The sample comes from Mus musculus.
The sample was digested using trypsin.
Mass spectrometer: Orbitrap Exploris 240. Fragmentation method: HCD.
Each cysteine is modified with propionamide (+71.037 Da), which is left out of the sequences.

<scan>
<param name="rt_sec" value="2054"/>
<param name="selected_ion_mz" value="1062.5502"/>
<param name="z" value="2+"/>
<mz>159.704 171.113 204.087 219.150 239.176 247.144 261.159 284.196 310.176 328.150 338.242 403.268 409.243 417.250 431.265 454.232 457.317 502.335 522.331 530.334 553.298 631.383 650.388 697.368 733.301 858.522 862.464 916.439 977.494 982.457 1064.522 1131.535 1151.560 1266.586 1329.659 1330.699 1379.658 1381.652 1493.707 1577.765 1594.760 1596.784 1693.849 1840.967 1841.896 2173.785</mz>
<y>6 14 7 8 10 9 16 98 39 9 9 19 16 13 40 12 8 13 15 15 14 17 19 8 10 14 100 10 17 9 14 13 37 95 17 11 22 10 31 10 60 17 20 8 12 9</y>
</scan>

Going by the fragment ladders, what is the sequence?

The precursor has m/z 1062.5502 and charge 2+, which gives a neutral mass of 2123.086 Da.

The y ladder begins at 19.018 (water plus a proton) and is read from the C-terminus:
y2 310.176: +291.158 = a gap that could be K + Y
y3 409.243: +99.067 = V
y4 522.331: +113.088 = L/I
y5 650.388: +128.057 = Q
y7 862.464: +212.076 = a gap that could be D + P
y8 977.494: +115.030 = D
y9 1064.522: +87.028 = S
y10 1151.560: +87.038 = S
y11 1266.586: +115.026 = D
y12 1379.658: +113.072 = L/I
y13 1493.707: +114.049 = N
y14 1594.760: +101.053 = T
From the last y ion up to MH+: 529.33 = a gap (residues unknown)

b ladder, read from the N-terminal end, beginning with a proton (1.007):
b2 171.113: +170.106 = a gap that could be A + V, or G + L/I
b3 284.196: +113.083 = L/I
b4 431.265: +147.069 = F
b5 530.334: +99.069 = V
b6 631.383: +101.049 = T
b8 858.522: +227.139 = a gap that could be A + R, or L/I + N, or Q + V

These singly charged ions give only part of the sequence: <170.106>LFVTNLDSSD<212.076>QLV<291.158>. I and L are not distinguished.

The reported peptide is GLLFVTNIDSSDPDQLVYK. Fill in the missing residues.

170.106 = GL (calculated 170.106)
212.076 = PD (calculated 212.080)
291.158 = YK (calculated 291.158)
Peptide mass: 2123.079 Da (calculated).

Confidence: secure
Ions assigned: 171.113: b2 | 219.150: int FV-CO | 247.144: int FV | 261.159: int LF | 284.196: b3 | 310.176: y2 | 403.268: a4 | 409.243: y3 | 431.265: b4 | 454.232: int PDQL | 502.335: a5 | 522.331: y4 | 530.334: b5 | 553.298: int PDQLV | 631.383: b6 | 650.388: y5 | 858.522: b8 | 862.464: y7 | 977.494: y8 | 1064.522: y9 | 1151.560: y10 | 1266.586: y11 | 1379.658: y12 | 1493.707: y13 | 1594.760: y14 | 1693.849: y15